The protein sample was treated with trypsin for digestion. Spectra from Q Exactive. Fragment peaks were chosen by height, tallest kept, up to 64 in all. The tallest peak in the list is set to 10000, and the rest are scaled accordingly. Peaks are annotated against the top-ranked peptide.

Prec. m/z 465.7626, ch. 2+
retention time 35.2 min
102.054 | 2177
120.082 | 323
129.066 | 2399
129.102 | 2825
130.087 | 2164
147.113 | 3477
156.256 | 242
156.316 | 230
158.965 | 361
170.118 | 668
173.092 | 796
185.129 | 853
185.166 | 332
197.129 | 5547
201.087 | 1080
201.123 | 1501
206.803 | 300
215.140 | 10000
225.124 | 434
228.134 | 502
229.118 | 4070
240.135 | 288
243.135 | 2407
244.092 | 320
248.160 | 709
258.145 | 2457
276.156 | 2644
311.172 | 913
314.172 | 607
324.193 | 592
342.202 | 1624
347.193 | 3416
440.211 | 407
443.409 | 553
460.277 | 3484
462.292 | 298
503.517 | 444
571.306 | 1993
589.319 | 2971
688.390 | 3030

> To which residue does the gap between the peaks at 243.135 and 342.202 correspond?
The residue matching the gap of 99.067 is valine (V), residue mass 99.068.

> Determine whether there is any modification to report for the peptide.
Nope.

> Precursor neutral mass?
Take the m/z, subtract 1.00728, multiply what remains by 2, and you get 929.511 Da.

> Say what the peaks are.
y1 +K (147.113); y2 +E (276.156); y3 +A (347.193); y4 +L (460.277); y5 +E (589.319); y6 +V (688.390); b2 +EI (243.135); b3 +V (342.202); y1-18 (129.102); y1-17 (130.087); y2-18 (258.145); y5-18 (571.306); b2-18 (225.124); b3-18 (324.193); a1 (102.054); a2 (215.140); AE-28 internal (173.092); LA internal (185.129); AE internal (201.087); VE-28 internal (201.123); VE internal (229.118); ELA internal (314.172)

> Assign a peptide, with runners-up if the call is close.
EIVELAEK
Confidence in the match: 0.99

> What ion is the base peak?
m/z 215.140 represents a2, namely the first 2 residues (EI), charge 1+, minus CO.